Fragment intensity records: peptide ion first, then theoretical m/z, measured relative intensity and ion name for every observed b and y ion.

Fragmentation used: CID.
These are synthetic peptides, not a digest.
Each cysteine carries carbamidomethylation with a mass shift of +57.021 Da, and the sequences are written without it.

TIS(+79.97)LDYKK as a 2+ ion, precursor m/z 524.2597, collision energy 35
833.3804 100 y6;
215.1390 37 b2;
438.2711 35 y3;
417.1939 23 y6^2;
666.3821 19 y5;
610.2484 15 b5;
553.2980 14 y4;
382.1374 11 b3;
275.2078 4 y2;
451.2070 4 b7^2;
495.2214 4 b4;
473.7359 3 y7^2;
901.4067 3 b7;
773.3117 2 b6

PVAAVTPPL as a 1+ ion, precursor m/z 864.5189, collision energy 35
539.3188 100 b6;
326.2074 52 y3;
427.2551 26 y4;
438.2711 19 b5;
339.2027 12 b4;
636.3715 12 b7;
733.4243 10 b8;
268.1656 4 b3;
597.3607 2 y6;
668.3978 2 y7

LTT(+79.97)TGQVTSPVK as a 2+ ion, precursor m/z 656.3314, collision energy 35
815.4622 100 y8;
430.2660 76 y4;
531.3137 75 y5;
916.5098 51 y9;
630.3821 43 y6;
343.2340 37 y3;
1097.5238 37 y10;
599.7894 25 y11^2;
758.4407 23 y7;
215.1390 15 b2;
396.1530 14 b3;
497.2007 8 b4;
549.2656 7 y10^2;
1165.5500 6 b11;
379.7240 5 y7^2;
682.2808 5 b6;
781.3492 5 b7;
882.3969 5 b8;
554.2222 4 b5;
408.2347 3 y8^2;
969.4289 3 b9;
1198.5715 3 y11;
246.1812 2 y2

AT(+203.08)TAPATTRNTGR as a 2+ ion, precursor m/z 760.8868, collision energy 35
725.3682 100 y12^2;
522.7809 86 y10^2;
1346.6547 82 b12;
573.3047 73 y11^2;
447.2310 67 y4;
487.2623 65 y9^2;
973.5174 58 y9;
704.3798 52 y6;
716.3461 37 b6;
817.3938 37 b7;
1044.5544 35 y10;
603.3322 27 y5;
645.3090 27 b5;
1074.5426 25 b9;
1145.6022 22 y11;
1188.5854 18 b10;
918.4415 13 b8;
333.1881 11 y3;
594.7964 11 b10^2;
673.8309 11 b12^2;
805.4275 7 y7;
876.4646 5 y8;
537.7749 4 b9^2;
1289.6332 4 b11;
403.2174 3 y7^2;
477.2191 3 b3

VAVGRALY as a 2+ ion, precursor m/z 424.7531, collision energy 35
678.3933 100 y6;
339.7003 56 y6^2;
667.4250 47 b7;
579.3250 40 y5;
171.1128 35 b2;
182.0812 24 y1;
334.2161 11 b7^2;
749.4304 11 y7;
270.1812 10 b3;
375.2189 4 y7^2;
295.1652 3 y2;
554.3409 3 b6;
366.2024 2 y3;
483.3038 2 b5;
522.3035 2 y4

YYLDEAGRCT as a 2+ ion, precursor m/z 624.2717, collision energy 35
921.4095 100 y8;
564.2559 77 y5;
808.3254 64 y7;
327.1339 60 b2;
493.2188 57 y4;
693.2985 28 y6;
968.4472 25 b8;
555.2449 22 b4;
755.3246 21 b6;
684.2875 16 b5;
440.2180 14 b3;
436.1973 10 y3;
461.2084 10 y8^2;
280.0962 9 y2;
542.7401 5 y9^2;
812.3461 5 b7;
484.7273 3 b8^2;
1084.4728 3 y9;
1128.4779 3 b9